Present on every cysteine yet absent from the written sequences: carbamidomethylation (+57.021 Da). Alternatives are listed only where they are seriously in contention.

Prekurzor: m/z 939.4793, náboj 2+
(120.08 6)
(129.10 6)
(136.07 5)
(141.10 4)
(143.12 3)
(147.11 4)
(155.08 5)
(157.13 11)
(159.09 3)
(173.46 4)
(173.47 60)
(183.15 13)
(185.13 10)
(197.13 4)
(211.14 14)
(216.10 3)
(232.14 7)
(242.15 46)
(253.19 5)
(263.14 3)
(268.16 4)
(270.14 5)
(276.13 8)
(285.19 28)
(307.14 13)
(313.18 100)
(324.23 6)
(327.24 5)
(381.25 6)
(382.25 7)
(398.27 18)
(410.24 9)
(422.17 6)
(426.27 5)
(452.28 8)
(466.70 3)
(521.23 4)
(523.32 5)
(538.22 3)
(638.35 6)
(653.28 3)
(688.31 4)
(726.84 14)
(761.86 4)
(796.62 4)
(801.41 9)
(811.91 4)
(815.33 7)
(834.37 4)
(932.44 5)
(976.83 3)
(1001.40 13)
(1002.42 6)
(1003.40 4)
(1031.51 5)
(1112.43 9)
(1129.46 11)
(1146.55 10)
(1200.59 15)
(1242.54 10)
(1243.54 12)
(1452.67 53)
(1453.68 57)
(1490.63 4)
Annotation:
y(1) +K: 147.11
y(2) +C: 307.14
y(3) +D: 422.17
y(4) +V: 521.23
y(8): 1001.40
y(9) +Q: 1129.46
y(10) +I: 1242.54
y(12) +PL: 1452.67
y(12)++: 726.84
b(2) +AI: 185.13
b(3) +G: 242.15
b(4) +A: 313.18
b(5) +I: 426.27
b(6) +P: 523.32
y(1)-H2O: 129.10
y(9)-NH3: 1112.43
a(2): 157.13
a(4): 285.19
a(5): 398.27
internal IP-CO: 183.15
internal IP: 211.14
internal IPL: 324.23
internal PLIQ: 452.28
internal PLIQGE: 638.35
imm(Y): 136.07
y(10) isotope: 1243.54
y(12) isotope: 1453.68
Top candidate: AIGAIPLIQGEYMVDCK [confident, 99%]
Elemental formula: C83H136N20O25S2 | Calculated mass: 1876.9427 Da | Mass error: +0.7 ppm | Backbone bonds with an ion: 12 of 16 | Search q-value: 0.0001 | Protein match: Cathepsin D (ROHU_026445, A0A498LV43) | Position in protein: 300-316

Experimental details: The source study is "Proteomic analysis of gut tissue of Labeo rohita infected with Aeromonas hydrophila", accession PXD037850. In terms of species, the sample is from Labeo rohita. Experimental condition: material: intestine tissue; treatment: vehicle (PBS injection); time: 48 hours post infection. Peptides were generated by digestion with trypsin. Setup: Orbitrap Fusion, HCD.